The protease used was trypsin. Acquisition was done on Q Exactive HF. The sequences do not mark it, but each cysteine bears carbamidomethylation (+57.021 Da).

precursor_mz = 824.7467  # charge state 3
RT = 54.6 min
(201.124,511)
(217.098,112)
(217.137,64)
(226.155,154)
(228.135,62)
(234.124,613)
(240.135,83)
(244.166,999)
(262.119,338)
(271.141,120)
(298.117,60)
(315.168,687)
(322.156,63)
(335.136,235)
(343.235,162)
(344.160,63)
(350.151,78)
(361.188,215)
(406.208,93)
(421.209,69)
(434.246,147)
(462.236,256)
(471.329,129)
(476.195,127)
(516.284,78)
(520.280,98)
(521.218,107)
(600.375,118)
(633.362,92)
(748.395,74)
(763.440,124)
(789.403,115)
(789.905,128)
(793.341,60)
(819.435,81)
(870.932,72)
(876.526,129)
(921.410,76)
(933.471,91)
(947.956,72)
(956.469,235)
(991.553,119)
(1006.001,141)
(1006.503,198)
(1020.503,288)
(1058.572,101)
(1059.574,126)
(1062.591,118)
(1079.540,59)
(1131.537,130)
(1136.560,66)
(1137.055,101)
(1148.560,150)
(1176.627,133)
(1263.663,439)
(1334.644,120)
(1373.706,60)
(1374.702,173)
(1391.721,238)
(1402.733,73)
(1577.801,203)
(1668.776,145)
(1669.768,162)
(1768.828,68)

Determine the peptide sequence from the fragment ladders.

Neutral precursor mass: 2471.218 Da, from m/z 824.7467 at charge 3+.

Starting from water plus a proton (19.018), the y series reads from the C-terminus:
y2 244.166: +225.148 = tentatively K + P, order unknown
y3 343.235: +99.069 = V
y4 471.329: +128.094 = K
y5 600.375: +129.046 = E
y6 763.440: +163.065 = Y
y7 876.526: +113.086 = L/I
y8 991.553: +115.027 = D
y9 1062.591: +71.038 = A
y10 1176.627: +114.036 = N
y11 1263.663: +87.036 = S
y12 1391.721: +128.058 = Q
y13 1577.801: +186.080 = W
The last y ion falls 894.42 short of MH+, which corresponds to a gap, not read here

b series read N-terminus first; origin at a proton (1.007):
b2 201.124: +200.117 = tentatively L/I + S, or T + V, order unknown
b3 315.168: +114.044 = N
b4 462.236: +147.068 = F

From b 462.236, y 1577.801 and the neutral mass: 433.20 = a gap, not read here

That gives (200.117 Da)NF(433.20 Da)WQSNADLYEKV(225.148 Da); these steps do not settle the rest. Mass does not tell L from I, so L stands for either.

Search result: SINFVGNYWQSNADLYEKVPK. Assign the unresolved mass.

SI weighs 200.116, for the gap of 200.117.
VGNY weighs 433.196, for the gap of 433.20.
PK weighs 225.148, for the gap of 225.148.
The peptide's calculated mass is 2471.212 Da.

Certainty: almost certain
Identified fragments:
b2+: 201.124
y2-H2O+: 226.155
IN internal: 228.135
NF-CO internal: 234.124
y2+: 244.166
NF internal: 262.119
VGN internal: 271.141
b3+: 315.168
YW-CO internal: 322.156
GNY internal: 335.136
y3+: 343.235
YW internal: 350.151
NFV internal: 361.188
YEK internal: 421.209
b4+: 462.236
y4+: 471.329
YEKV internal: 520.280
GNYW internal: 521.218
y5+: 600.375
y6+: 763.440
y13++: 789.403
y13++ isotope: 789.905
y14++: 870.932
y7+: 876.526
y16-NH3++: 947.956
y16++: 956.469
y8+: 991.553
y17++: 1006.001
y17++ isotope: 1006.503
y9+: 1062.591
y18++: 1079.540
y19++: 1136.560
y19++ isotope: 1137.055
y10+: 1176.627
y11+: 1263.663
y12-H2O+: 1373.706
y12-NH3+: 1374.702
y12+: 1391.721
y13+: 1577.801